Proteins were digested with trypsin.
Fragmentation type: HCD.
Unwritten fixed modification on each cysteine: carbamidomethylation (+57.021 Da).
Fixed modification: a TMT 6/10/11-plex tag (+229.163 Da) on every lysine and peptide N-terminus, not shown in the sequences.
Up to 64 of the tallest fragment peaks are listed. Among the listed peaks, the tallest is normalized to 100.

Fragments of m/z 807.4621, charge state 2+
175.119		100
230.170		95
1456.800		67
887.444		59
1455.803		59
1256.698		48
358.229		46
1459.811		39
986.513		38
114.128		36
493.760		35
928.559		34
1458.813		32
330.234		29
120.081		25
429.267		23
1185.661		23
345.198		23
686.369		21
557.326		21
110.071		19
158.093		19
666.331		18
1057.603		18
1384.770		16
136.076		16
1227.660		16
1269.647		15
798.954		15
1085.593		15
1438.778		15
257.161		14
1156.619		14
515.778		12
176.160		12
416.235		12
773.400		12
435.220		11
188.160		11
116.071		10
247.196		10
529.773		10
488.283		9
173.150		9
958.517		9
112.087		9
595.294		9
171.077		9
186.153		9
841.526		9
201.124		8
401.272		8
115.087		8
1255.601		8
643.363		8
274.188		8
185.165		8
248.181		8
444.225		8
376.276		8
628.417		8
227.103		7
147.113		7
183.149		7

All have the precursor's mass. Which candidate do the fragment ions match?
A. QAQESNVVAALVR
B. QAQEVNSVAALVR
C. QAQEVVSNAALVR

Final answer: A, QAQESNVVAALVR.

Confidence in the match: 0.99
Peak labels:
m/z 175.119: y(1)
m/z 230.170: tag ion
m/z 887.444: b(6)
m/z 1256.698: y(12)
m/z 358.229: b(1)
m/z 986.513: b(7)
m/z 928.559: y(9)
m/z 330.234: a(1)
m/z 429.267: b(2)
m/z 1185.661: y(11)
m/z 686.369: b(4)
m/z 557.326: b(3)
m/z 158.093: y(1)-NH3
m/z 1057.603: y(10)
m/z 1227.660: b(10)
m/z 798.954: precursor-NH3++
m/z 257.161: y(2)-NH3
m/z 1156.619: b(9)
m/z 773.400: b(5)
m/z 958.517: a(7)
m/z 112.087: immonium R-NH3
m/z 841.526: y(8)
m/z 401.272: a(2)
m/z 274.188: y(2)
m/z 628.417: y(6)